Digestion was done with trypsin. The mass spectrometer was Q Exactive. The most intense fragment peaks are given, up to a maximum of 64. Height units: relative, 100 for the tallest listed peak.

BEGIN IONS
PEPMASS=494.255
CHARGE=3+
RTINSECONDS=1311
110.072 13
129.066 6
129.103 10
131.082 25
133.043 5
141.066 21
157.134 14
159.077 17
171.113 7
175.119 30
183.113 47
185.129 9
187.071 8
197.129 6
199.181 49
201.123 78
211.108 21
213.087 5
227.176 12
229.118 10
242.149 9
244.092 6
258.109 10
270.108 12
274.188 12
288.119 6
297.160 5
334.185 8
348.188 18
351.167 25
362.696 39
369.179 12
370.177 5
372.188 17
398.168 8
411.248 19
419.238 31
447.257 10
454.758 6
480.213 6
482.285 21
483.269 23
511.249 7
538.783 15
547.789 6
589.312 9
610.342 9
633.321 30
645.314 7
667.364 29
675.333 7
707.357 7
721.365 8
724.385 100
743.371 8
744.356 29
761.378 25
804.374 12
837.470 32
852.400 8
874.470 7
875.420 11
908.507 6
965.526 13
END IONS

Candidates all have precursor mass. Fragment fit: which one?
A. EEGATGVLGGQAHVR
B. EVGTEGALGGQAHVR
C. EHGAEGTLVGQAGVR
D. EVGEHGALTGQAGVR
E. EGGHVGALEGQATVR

Answer: B (EVGTEGALGGQAHVR). Matched fragment ions of the b and y series: 11 for A, 17 for B, 2 for C, 3 for D and 6 for E.

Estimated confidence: very high
Peaks accounted for: 724.385 (y7) | 201.123 (a2) | 362.696 (y7++) | 837.470 (y8) | 419.238 (y8++) | 175.119 (y1) | 667.364 (y6) | 131.082 (int GT-CO) | 483.269 (y10++) | 211.108 (b2-H2O) | 482.285 (y4) | 141.066 (int GT-H2O) | 411.248 (y3) | 159.077 (int GT) | 538.783 (y11-H2O++) | 157.134 (int AL-CO) | 110.072 (H immonium) | 965.526 (y10) | 369.179 (b4-H2O) | 274.188 (y2) | 270.108 (int GTE-H2O) | 258.109 (int EGA) | 229.118 (b2) | 610.342 (y5) | 185.129 (int AL) | 242.149 (int GAL) | 589.312 (y12-H2O++) | 187.071 (int EG) | 334.185 (y6++) | 707.357 (y7-NH3) | 645.314 (b14-NH3++) | 171.113 (int LG) | 908.507 (y9) | 454.758 (y9++) | 129.066 (int GA) | 288.119 (int GTE) | 547.789 (y11++) | 297.160 (y5-NH3++)